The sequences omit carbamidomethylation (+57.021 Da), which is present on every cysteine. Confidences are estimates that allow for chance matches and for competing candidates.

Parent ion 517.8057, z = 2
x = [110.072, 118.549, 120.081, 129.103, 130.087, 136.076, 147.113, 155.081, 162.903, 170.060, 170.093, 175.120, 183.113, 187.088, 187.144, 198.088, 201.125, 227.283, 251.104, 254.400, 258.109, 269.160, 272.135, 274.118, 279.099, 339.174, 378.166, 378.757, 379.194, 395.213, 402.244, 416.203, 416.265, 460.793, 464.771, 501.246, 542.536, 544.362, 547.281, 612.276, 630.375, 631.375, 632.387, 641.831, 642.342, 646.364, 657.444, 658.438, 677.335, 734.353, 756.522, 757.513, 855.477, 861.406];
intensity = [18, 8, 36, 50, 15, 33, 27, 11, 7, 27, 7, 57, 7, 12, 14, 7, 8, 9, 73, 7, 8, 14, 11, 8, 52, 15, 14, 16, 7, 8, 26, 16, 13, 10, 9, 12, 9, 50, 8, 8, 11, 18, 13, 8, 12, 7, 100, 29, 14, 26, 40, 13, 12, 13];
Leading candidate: DYVLKQIR - firm
Elemental formula: C47H79N13O13 | Calculated monoisotopic mass: 1033.5920 Da | Matched intensity: 42% | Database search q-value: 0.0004 | Protein match: Acetyl-CoA carboxylase 1 (ACACA, Q13085) | Protein's organism: Homo sapiens | Observed mass: 1033.597 Da
Marked peaks: 136.076: imm Y, 175.120: y1, 251.104: a2, 279.099: b2, 378.166: b3, 378.757: y6(2+), 416.265: y3, 544.362: y4, 657.444: y5, 756.522: y6

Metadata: Material from Homo sapiens was analysed. Biotinylated RNA pull-downs run on SDS-PAGE, whole-lane gel slices excised; kinase reactions (PLK1, GST-HIF1a, cold ATP, 30°C 1 h) run on SDS-PAGE, GST-HIF1a bands excised; in-gel digestion, LC-MS/MS on Q Exactive. Sample conditions: material: RNA pull-down eluate; treatment: bait: biotinylated sense HILPS RNA. The sample was digested using trypsin. Acquired on Q Exactive with HCD.